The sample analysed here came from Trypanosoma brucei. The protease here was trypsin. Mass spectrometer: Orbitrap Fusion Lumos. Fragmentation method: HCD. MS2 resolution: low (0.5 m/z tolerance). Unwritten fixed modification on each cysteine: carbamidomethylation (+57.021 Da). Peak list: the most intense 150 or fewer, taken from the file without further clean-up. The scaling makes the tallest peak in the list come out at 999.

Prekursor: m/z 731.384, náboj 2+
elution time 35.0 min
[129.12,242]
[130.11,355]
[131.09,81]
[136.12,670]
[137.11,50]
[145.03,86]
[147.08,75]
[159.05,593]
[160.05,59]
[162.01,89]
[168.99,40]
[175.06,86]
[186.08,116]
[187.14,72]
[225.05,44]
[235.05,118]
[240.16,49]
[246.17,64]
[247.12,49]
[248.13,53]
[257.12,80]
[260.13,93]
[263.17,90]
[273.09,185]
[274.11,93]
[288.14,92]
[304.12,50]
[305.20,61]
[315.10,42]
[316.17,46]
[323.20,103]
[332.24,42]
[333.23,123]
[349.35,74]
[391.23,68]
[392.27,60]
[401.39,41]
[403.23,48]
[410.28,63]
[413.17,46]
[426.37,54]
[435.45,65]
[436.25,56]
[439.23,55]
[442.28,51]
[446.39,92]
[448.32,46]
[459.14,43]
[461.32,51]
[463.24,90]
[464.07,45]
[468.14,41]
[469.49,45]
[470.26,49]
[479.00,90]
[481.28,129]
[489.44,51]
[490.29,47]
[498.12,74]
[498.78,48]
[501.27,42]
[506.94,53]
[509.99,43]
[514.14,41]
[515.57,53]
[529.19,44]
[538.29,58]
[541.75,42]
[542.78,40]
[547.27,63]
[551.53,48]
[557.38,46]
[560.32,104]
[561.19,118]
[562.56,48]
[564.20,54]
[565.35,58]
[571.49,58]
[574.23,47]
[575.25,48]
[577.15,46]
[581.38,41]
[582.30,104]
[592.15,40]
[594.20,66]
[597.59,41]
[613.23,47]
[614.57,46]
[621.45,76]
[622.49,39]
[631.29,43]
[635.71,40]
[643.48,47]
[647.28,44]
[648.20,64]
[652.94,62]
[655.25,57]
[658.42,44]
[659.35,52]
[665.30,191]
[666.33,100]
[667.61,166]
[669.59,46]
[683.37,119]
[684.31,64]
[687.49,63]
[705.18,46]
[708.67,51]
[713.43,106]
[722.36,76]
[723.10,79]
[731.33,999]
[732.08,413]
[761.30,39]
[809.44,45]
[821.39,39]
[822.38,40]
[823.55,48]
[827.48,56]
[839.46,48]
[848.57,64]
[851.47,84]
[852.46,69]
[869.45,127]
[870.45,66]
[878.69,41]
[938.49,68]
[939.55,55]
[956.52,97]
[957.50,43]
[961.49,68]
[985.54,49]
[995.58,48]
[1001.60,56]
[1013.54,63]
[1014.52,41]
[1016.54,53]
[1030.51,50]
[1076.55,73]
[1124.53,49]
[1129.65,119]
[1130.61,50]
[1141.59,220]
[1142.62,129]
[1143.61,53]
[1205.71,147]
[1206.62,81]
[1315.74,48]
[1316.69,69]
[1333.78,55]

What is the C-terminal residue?
Lysine (K)

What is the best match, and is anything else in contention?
{"KKEDLSGEELWK": "99%"}

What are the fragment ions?
y(1)-18 at 129.12 | y(1)-17 at 130.11 | y(1) at 147.08 | imm. W at 159.05 | b(2)-17 at 240.16 | b(2) at 257.12 | y(2)-17 at 316.17 | y(2) at 333.23 | y(3) at 446.39 | y(8)^2 at 481.28 | b(4) at 501.27 | y(4)-18 at 557.38 | y(4) at 575.25 | b(5) at 614.57 | y(11)^2 at 667.61 | b(6)-18 at 683.37 | y(5)-17 at 687.49 | precursor-18^2 at 722.36 | y(6) at 761.30 | y(7) at 848.57 | b(8)-18 at 869.45 | y(8) at 961.49 | b(9) at 1016.54 | y(9) at 1076.55 | b(10) at 1129.65 | b(10) 13C at 1130.61 | y(10) at 1205.71 | y(10) 13C at 1206.62 | y(11)-17 at 1316.69 | y(11) at 1333.78

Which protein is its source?
Uncharacterized protein (Tb09.211.2670, Q38DN7), residues 109 to 120.

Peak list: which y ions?
y1, y2, y3, y4, y6, y7, y8, y9, y10 and y11.

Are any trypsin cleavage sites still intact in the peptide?
2 missed: after K1 and K2.

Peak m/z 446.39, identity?
The m/z 446.39 peak is y(3), meaning the last 3 residues (LWK), charge 1+.